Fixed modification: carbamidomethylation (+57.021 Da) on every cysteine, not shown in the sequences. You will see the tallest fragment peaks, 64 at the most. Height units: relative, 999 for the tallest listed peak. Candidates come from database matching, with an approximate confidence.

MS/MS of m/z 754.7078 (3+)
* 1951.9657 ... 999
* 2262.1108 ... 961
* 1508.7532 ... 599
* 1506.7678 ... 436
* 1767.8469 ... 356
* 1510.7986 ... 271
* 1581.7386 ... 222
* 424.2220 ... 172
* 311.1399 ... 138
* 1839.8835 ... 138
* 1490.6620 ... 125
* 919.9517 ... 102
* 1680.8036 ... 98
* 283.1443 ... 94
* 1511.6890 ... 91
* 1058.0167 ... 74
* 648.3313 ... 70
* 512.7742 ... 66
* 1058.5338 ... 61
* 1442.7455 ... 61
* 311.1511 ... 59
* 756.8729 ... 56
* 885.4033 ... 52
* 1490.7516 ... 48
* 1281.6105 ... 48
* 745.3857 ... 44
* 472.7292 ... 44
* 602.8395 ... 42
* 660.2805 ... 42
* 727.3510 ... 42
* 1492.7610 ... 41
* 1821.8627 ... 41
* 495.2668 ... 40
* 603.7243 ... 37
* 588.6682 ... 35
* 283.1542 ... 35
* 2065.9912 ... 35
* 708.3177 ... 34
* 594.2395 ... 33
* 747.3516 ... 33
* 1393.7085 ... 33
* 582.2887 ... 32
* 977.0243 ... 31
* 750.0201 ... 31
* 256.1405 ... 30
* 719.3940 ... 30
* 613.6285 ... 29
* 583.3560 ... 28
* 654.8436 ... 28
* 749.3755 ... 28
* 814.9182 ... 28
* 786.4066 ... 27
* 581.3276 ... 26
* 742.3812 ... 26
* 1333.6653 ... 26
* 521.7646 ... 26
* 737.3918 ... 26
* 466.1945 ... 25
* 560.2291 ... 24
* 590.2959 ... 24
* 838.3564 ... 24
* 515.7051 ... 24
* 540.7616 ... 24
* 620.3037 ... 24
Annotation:
mz,ion
648.3313,y5
1581.7386,y14
1680.8036,y15 +V
1767.8469,y16 +S
919.9517,y17 2+ +A
613.6285,y17 3+
1951.9657,y18 +L
1058.0167,y19 2+ +Y
311.1399,b2 +FY
424.2220,b3 +L
495.2668,b4 +A
582.2887,b5 +S
1821.8627,y17-NH3
283.1443,a2
2262.1108,precursor
Plausible peptides:
- FYLASVESADFKNAAEESRK - 0.90
Theoretical neutral mass: 2261.0964 Da | Matched intensity: 52% | Bond coverage: 7 of 19 | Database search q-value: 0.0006 | Precursor neutral mass: 2261.102 Da | Order not fixed by the main ion series: E7-A15, E16-K20

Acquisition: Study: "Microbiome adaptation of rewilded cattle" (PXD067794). Taxonomy: Bos taurus. Sample conditions: material: feces; setting: rewilded free-ranging herd, forest and coastal foraging; extract: microbial cell protein, in-gel tryptic digest. The proteins were cleaved with trypsin. Tandem mass spectra were obtained on timsTOF Pro.